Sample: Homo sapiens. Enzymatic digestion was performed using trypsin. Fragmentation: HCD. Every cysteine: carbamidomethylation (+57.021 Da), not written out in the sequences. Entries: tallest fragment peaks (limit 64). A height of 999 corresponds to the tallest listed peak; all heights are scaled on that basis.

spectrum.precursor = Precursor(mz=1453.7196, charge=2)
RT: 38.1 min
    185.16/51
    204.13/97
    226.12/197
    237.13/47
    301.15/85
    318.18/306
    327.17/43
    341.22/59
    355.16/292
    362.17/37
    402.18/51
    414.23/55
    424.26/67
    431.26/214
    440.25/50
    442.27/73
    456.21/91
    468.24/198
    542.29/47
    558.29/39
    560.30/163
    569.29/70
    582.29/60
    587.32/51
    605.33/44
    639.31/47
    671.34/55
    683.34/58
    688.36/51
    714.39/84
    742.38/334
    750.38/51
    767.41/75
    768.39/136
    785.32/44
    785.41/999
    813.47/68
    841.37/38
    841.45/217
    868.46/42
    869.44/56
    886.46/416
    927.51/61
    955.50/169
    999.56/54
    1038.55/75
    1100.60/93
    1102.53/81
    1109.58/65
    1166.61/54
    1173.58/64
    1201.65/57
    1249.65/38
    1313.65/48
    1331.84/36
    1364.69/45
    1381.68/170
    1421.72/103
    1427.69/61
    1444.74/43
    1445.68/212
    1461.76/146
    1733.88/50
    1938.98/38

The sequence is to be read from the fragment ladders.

The 2+ precursor ion, m/z 1453.7196, has neutral mass 2905.425 Da.

Take water plus a proton (19.018) as the start and read the y series from the C-terminus:
y2 204.13: +185.11 = a gap, perhaps G + K
y3 318.18: +114.05 = N
y4 431.26: +113.08 = L/I
y5 560.30: +129.04 = E
y6 688.36: +128.06 = Q
y7 785.41: +97.05 = P
y8 886.46: +101.05 = T
y9 999.56: +113.10 = L/I
y10 1100.60: +101.04 = T
y11 1201.65: +101.05 = T
y12 1364.69: +163.04 = Y
y13 1461.76: +97.07 = P
y ion 1733.88: +272.12 = a gap, left open
Last y ion to MH+: 1172.55 = a gap, left open

Beginning at a proton (1.007), read the b ions from the N-terminus:
b ion 341.22: +340.21 = a gap, left open
b ion 442.27: +101.05 = T
b ion 605.33: +163.06 = Y
b ion 742.38: +137.05 = H
b ion 841.45: +99.07 = V
b ion 955.50: +114.05 = N
b ion 1102.53: +147.03 = M(+15.99)
b ion 1173.58: +71.05 = A
b ion 1445.68: +272.10 = a gap, left open

From these steps alone: <gap 340.21>TYHVNM[Oxidation]A<gap 272.10>PYTTLTPQELN<gap 185.11>. Any L could be I.

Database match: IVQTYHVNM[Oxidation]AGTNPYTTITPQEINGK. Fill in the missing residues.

340.21: IVQ, 340.211 by calculation
272.10: GTN, 272.112 by calculation
185.11: GK, 185.116 by calculation
Calculated mass 2905.428 Da; observed 2905.425 Da.

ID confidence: 0.99
Fragment ions:
- 785.41: y7
- 886.46: y8
- 742.38: b6
- 318.18: y3
- 355.16: PQE internal
- 841.45: b7
- 431.26: y4
- 1445.68: b13
- 468.24: PQEI internal
- 226.12: PQ internal
- 1381.68: b13-CH4SO
- 955.50: b8
- 560.30: y5
- 1461.76: y13
- 768.39: y7-NH3
- 1421.72: parent-CH4SO^2+
- 204.13: y2
- 1100.60: y10
- 456.21: TPQE internal
- 301.15: y3-NH3
- 1102.53: b9
- 767.41: y7-H2O
- 442.27: b4
- 424.26: b4-H2O
- 1173.58: b10
- 1427.69: b13-H2O
- 582.29: PQEIN internal
- 341.22: b3
- 1201.65: y11
- 869.44: y8-NH3
- 414.23: y4-NH3
- 671.34: y6-NH3
- 999.56: y9
- 587.32: b5-H2O
- 688.36: y6
- 402.18: TYH internal
- 185.16: a2
- 1733.88: y16
- 440.25: ITPQ internal
- 1313.65: b12-H2O
- 542.29: y5-H2O
- 237.13: HV internal
- 639.31: PQEING internal
- 1364.69: y12
- 605.33: b5
- 327.17: TPQ internal
- 868.46: y8-H2O
- 362.17: PYT internal